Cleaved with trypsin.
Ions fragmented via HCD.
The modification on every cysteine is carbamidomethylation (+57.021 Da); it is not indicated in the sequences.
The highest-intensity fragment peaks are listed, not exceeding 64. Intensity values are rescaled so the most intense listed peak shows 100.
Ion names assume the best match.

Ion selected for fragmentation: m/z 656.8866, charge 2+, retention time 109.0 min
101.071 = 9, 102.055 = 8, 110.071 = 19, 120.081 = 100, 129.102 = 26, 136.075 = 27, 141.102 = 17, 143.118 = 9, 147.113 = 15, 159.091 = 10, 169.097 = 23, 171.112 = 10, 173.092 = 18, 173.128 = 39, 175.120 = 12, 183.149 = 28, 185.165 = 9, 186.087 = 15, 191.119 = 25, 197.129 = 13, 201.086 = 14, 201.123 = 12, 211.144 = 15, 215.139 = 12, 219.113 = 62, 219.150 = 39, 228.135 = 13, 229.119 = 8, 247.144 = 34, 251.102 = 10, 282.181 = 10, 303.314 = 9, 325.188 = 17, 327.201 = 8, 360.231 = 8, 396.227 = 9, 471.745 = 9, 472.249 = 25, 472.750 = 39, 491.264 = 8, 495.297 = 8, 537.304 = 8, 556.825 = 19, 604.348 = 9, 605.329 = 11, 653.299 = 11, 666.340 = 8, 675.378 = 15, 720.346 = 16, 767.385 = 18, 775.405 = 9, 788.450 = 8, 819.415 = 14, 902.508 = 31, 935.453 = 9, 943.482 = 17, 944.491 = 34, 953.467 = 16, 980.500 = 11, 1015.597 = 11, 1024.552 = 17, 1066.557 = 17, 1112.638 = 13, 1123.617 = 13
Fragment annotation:
mz,ion
147.113,y1+
491.264,y4+
604.348,y5+
675.378,y6+
902.508,y8+
1015.597,y9+
1112.638,y10+
556.825,y10++
201.123,b2+
129.102,y1-H2O+
173.128,a2+
Best match: SIPLNIAICALK, very likely
Modified residues: only the fixed ones
Elemental formula: C59H105N15O16S
Theoretical neutral mass: 1311.7584 Da
Precursor error: +0.2 ppm
Intensity explained: 18%
Bonds covered: 7 of 11
Specificity: one end was not made by the enzyme
Order not shown by the fragments: S1-I2, N5-I6, C9-L11